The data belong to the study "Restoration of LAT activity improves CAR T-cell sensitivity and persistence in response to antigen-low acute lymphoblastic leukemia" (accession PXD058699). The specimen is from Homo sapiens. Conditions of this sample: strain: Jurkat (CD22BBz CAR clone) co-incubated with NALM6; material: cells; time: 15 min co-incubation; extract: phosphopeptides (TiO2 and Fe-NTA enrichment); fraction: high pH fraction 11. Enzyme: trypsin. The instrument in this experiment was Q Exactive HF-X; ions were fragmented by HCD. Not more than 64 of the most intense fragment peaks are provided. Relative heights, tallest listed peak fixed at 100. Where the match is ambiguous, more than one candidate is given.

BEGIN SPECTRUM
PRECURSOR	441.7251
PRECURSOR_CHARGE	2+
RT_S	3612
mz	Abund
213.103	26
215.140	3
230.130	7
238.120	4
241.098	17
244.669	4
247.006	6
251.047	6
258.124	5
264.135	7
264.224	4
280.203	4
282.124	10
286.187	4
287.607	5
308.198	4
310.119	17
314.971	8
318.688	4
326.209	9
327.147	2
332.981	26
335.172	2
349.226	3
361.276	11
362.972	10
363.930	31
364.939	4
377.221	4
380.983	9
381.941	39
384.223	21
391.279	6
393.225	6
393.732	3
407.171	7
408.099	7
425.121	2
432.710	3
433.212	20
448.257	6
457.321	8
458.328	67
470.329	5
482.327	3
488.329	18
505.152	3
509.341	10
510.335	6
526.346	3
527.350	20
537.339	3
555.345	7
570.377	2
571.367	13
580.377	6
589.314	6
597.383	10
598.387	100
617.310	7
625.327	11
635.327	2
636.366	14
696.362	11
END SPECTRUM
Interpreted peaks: 230.130 a(2), 258.124 b(2), 264.224 y(2), 308.198 internal-PPL, 327.147 b(3)-98, 361.276 y(3), 425.121 b(3), 433.212 precursor-17^2, 458.328 y(4), 527.350 y(5)-98, 598.387 y(6)-98, 625.327 y(5), 696.362 y(6)
First choice: WAS(+79.97)PPLK(+4.03)
How sure: firm
Runners-up: nothing close
Modifications: phosphorylation on S3 and a SILAC label on K7; Molecular formula: C39H56[2H]4N9O12P; Precursor error: +0.7 ppm; Cleavages seen: 5 of 6; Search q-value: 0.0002; Source protein: Histone-lysine N-methyltransferase 2B (KMT2B, Q9UMN6); Protein positions: 1928-1934; Organism: Homo sapiens; Measured neutral mass: 881.436 Da; Residues the ladder does not order: L6-K7